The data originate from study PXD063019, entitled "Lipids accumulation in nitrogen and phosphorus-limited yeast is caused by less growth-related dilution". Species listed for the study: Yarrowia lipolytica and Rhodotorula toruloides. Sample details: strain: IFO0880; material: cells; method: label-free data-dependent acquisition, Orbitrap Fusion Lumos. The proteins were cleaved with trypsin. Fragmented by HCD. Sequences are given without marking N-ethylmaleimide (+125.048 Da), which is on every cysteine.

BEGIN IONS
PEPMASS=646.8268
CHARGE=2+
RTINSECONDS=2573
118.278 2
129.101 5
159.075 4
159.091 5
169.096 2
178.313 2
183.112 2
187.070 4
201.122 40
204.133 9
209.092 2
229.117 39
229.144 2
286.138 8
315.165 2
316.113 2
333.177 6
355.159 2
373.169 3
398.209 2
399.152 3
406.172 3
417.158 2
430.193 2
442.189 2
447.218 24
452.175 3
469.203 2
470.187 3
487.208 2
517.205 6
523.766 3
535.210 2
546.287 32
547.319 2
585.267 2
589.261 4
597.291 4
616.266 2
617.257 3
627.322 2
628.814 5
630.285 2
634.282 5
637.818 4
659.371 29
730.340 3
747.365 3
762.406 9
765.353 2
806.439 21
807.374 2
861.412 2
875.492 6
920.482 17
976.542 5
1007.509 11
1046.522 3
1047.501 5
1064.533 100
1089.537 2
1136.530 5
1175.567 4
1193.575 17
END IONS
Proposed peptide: VEGSNFIVNEGK (99%)
Modified residues: none
Monoisotopic mass: 1291.6408 Da
Matched intensity: 82%
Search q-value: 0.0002
Explained peaks: 129.101 y(1)-H2O, 159.075 EG-CO internal, 187.070 EG internal, 201.122 a(2), 204.133 y(2), 229.117 b(2), 286.138 b(3), 315.165 y(3)-H2O, 333.177 y(3), 355.159 b(4)-H2O, 373.169 b(4), 406.172 GSNF internal, 430.193 y(4)-NH3, 447.218 y(4), 469.203 b(5)-H2O, 470.187 b(5)-NH3, 487.208 b(5), 523.766 y(10)-H2O^2+, 546.287 y(5), 597.291 y(11)^2+, 616.266 b(6)-H2O, 617.257 b(6)-NH3, 634.282 b(6), 637.818 precursor-H2O^2+, 659.371 y(6), 730.340 b(7)-NH3, 747.365 b(7), 806.439 y(7), 920.482 y(8), 1007.509 y(9), 1046.522 y(10)-H2O, 1047.501 y(10)-NH3, 1064.533 y(10), 1175.567 y(11)-H2O, 1193.575 y(11)